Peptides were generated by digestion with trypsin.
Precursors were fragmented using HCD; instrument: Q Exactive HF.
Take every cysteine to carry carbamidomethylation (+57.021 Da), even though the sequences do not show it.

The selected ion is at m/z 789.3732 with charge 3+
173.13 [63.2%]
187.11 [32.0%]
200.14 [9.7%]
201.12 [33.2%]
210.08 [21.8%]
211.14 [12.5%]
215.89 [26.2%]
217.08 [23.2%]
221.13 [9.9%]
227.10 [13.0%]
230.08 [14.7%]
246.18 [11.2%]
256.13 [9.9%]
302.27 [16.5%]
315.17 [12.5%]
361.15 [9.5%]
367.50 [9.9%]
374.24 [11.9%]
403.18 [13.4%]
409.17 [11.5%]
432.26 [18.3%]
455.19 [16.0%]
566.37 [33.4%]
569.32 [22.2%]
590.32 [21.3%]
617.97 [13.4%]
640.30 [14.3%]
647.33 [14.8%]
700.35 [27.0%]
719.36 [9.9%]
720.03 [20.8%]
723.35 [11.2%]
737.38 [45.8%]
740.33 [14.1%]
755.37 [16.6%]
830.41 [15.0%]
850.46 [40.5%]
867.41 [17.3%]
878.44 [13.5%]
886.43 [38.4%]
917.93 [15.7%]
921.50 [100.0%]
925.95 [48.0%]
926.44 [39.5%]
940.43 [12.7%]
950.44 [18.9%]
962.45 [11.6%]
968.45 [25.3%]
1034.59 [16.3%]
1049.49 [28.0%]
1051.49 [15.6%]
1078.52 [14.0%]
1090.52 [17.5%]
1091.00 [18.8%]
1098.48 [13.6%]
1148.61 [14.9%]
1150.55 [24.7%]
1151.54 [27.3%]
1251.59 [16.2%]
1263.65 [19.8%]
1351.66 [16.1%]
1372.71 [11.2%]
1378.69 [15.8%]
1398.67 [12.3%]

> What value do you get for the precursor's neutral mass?
With 1.00728 as the proton mass, (m/z − 1.00728) × 3 = 2365.098 Da.

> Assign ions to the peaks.
y_2: 246.18
y_3: 432.26
y_4: 569.32
y_5: 700.35
y_6: 886.43
y_7: 1049.49
y_8: 1150.55
y_9: 1251.59
y_10: 1398.67
b_2: 201.12
b_3: 361.15
b_8: 867.41
b_9: 968.45
b_9-H2O: 950.44
b_10-NH3: 1098.48
a_2: 173.13
int. SGYT: 409.17
int. WMH: 455.19
y_8 isotope: 1151.54

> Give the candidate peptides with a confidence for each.
LSCKASGYTFTTYWMHWVK (confident, 99%)
Probable second peptide in the scan: SINDNIAIFTDVQK/2 at m/z 789.41, with y_5 590.32, y_6 737.38, y_7 850.46, y_8 921.50, y_9 1034.59, y_11 1263.65